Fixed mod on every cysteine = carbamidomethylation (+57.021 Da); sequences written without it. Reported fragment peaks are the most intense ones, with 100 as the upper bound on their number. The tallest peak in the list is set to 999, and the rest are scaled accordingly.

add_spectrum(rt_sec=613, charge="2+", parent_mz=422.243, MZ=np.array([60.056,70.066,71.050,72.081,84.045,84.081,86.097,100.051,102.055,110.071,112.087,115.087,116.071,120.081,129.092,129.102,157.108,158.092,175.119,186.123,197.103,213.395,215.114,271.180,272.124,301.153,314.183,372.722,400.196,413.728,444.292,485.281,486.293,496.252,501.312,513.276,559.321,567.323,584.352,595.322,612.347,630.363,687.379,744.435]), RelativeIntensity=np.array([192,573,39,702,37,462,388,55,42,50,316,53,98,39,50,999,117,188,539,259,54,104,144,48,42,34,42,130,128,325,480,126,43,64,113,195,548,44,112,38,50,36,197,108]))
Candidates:
- RGEGLVGR, 99%
Mods: none; Molecular formula: C34H62N14O11; Calculated monoisotopic mass: 842.4722 Da; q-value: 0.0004
Interpreted peaks:
mz,ion
72.081,V immonium
84.045,E-H2O immonium
86.097,L/I immonium
102.055,E immonium
112.087,R-NH3 immonium
157.108,y1-H2O
158.092,y1-NH3
175.119,y1
197.103,b2-NH3
215.114,y2-NH3
314.183,y3-NH3
400.196,b4
413.728,p-NH3^2
444.292,y4
485.281,a5
496.252,b5-NH3
501.312,y5
513.276,b5
584.352,a6
595.322,b6-NH3
612.347,b6
630.363,y6
687.379,y7

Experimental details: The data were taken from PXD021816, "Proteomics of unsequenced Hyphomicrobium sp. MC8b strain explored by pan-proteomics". Taxonomy: Hyphomicrobium sp. MC8b. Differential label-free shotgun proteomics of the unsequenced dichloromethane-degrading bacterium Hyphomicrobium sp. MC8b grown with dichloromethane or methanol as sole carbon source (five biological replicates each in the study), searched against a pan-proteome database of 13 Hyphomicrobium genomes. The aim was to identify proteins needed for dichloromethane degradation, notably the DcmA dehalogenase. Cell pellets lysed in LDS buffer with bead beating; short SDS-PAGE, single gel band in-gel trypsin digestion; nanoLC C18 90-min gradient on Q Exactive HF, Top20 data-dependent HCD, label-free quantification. The sample: strain: MC8b; material: cells; medium: mineral minimal medium; time: exponential phase; genome: PRJEB40967. Digestion: trypsin. What were the spectra measured on? Q Exactive HF.